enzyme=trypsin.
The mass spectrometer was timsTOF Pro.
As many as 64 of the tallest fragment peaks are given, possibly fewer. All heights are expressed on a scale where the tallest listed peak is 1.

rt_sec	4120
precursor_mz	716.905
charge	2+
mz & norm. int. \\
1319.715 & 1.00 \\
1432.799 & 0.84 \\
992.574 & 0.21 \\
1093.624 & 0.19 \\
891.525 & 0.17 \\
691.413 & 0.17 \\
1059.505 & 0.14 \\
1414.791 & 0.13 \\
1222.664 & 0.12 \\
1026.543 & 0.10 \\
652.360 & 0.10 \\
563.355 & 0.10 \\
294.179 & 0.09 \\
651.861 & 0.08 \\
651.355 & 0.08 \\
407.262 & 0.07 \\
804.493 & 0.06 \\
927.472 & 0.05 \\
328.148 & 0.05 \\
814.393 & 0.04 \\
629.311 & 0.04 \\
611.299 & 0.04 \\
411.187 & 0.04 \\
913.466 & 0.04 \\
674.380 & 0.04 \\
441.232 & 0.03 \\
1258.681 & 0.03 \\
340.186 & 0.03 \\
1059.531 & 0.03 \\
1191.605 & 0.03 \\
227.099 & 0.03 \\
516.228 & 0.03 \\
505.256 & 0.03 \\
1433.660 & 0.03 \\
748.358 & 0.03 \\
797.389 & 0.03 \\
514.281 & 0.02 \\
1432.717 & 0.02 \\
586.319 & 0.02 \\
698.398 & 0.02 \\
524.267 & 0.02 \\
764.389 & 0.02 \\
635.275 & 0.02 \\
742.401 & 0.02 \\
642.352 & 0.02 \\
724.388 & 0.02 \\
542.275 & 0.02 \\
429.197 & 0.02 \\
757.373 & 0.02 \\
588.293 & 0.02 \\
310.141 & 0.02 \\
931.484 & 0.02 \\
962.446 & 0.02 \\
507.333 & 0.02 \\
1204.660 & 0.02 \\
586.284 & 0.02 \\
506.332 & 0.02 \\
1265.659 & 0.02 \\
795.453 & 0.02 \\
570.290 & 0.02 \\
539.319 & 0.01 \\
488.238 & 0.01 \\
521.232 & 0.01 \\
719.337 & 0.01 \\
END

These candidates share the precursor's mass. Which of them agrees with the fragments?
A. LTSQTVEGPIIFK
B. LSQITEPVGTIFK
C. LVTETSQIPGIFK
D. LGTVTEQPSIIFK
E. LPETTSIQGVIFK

Candidate E, LPETTSIQGVIFK.

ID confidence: high, 99%
Ion assignments: y2 at 294.179, int. PET at 328.148, b3 at 340.186, y3 at 407.262, int. PETT at 429.197, b4 at 441.232, y4 at 506.332, a5 at 514.281, int. PETTS at 516.228, b5-H2O at 524.267, b5 at 542.275, y5 at 563.355, b6-H2O at 611.299, b6 at 629.311, y12-H2O(2+) at 651.355, y12-H2O(2+) isotope at 651.861, y12-H2O(2+) 2nd isotope at 652.360, y6-NH3 at 674.380, y6 at 691.413, b7-H2O at 724.388, b7 at 742.401, y7 at 804.493, y8 at 891.525, b9 at 927.472, y9 at 992.574, b10 at 1026.543, y10 at 1093.624, y11-H2O at 1204.660, y11 at 1222.664, y12 at 1319.715, precursor at 1432.799
Probably co-isolated: DFLPVDINSSDGR, 2+, precursor 717.85. Ions: y5 at 521.232, y6 at 635.275, y7 at 748.358, y9 at 962.446, y10 at 1059.505